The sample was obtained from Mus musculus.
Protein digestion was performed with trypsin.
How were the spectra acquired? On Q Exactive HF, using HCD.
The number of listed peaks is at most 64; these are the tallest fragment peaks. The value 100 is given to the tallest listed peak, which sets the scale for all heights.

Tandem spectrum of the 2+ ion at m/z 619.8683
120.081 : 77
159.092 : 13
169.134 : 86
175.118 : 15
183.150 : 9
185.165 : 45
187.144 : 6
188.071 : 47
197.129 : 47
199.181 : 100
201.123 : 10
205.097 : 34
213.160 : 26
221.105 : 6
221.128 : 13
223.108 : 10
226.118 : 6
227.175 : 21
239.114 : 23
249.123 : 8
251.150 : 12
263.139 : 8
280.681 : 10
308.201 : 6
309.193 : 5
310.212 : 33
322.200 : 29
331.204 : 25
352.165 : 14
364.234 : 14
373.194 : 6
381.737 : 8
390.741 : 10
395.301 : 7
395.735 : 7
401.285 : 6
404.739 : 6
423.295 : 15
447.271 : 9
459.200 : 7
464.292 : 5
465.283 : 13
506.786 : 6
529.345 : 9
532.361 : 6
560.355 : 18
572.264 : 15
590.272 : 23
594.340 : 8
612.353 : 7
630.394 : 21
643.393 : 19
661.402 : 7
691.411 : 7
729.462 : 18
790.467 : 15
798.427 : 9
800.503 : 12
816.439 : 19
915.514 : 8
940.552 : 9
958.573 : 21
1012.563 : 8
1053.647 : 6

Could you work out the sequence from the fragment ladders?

The precursor at m/z 619.8683 with charge 2+ has a neutral mass of 1237.722 Da.

y series from the C-terminal end, starting value H2O + H+ (19.018):
y1 205.097: +186.079 = W
y2 352.165: +147.068 = F
y4 590.272: +238.107 = possibly H + T
y6 816.439: +226.167 = possibly L/I + L/I
y7 915.514: +99.075 = V
y8 1012.563: +97.049 = P
Last y ion to MH+: 226.17 = possibly L/I + L/I

From a start of one proton (1.007), the b ions read from the N-terminal end:
b2 227.175: +226.168 = possibly L/I + L/I
b4 423.295: +196.120 = possibly P + V

These steps get as far as [gap 226.168]PV[gap 226.167][gap 238.107]FW, leaving the gaps open.

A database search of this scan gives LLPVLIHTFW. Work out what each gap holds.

226.168: LL, 226.168 by calculation
226.167: LI, 226.168 by calculation
238.107: HT, 238.107 by calculation
Whole peptide: calculated 1237.722 Da, measured 1237.722.

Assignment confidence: firm, 99%
Peak annotations:
120.081 F immonium
159.092 W immonium
199.181 a2
205.097 y1
227.175 b2
310.212 LPV internal
352.165 y2
364.234 LIH internal
395.301 a4
423.295 b4
465.283 LIHT internal
506.786 y8 2+
560.355 PVLIH internal
572.264 y4-H2O
590.272 y4
661.402 PVLIHT internal
798.427 y6-H2O
816.439 y6
915.514 y7
1012.563 y8